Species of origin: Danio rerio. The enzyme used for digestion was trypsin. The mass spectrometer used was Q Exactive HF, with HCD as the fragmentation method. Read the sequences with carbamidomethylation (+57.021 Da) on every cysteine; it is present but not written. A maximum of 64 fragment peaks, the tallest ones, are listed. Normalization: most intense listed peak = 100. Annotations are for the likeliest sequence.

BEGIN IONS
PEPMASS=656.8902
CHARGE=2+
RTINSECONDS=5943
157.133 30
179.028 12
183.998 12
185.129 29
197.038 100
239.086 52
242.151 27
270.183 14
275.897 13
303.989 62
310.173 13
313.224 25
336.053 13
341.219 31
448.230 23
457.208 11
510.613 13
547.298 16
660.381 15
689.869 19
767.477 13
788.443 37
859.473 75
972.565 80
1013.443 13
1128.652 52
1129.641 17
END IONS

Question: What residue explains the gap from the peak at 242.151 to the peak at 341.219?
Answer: The spacing of 99.068 matches valine (V), whose residue mass is 99.068.

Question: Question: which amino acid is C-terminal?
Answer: R (arginine).

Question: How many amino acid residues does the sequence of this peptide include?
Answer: 12 residues in total.

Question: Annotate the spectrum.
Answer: a2 157.133 | b2 185.129 | b3 242.151 | LGV internal 270.183 | a4 313.224 | b4 341.219 | y3 448.230 | y4 547.298 | y5 660.381 | y6 788.443 | y7 859.473 | y8 972.565 | y10 1128.652

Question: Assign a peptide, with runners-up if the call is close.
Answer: ALGVLAQLVWSR
P(correct): 0.99
Also possible: none

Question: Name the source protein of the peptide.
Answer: Citrate synthase, mitochondrial (cs, Q7ZVY5), residues 431 to 442.

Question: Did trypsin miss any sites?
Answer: Missed sites: 0.

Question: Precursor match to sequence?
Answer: We calculate m/z 656.8904, so the error is -0.3 ppm.

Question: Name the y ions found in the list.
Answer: y3, y4, y5, y6, y7, y8 and y10.